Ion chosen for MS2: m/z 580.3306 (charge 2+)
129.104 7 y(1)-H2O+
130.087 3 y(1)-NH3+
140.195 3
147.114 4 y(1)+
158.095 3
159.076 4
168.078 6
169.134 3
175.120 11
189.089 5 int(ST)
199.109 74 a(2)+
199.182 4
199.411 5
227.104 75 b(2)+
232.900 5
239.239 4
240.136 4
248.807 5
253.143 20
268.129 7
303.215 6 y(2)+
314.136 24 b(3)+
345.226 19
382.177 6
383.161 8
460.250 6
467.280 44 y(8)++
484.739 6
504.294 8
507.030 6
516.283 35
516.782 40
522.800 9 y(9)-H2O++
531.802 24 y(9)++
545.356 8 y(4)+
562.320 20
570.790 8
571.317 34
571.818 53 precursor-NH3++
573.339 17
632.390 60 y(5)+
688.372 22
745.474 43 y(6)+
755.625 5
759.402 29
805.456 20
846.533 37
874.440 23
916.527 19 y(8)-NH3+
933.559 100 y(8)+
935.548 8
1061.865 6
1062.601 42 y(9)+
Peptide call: PESTLSNKRK
Conf.: 99%
Close rivals: nothing close
PTMs: none; Matched intensity: 57%; Taxon: Homo sapiens; Measured neutral mass: 1158.647 Da

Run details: The material is from Homo sapiens. The peptide ions were fragmented by HCD.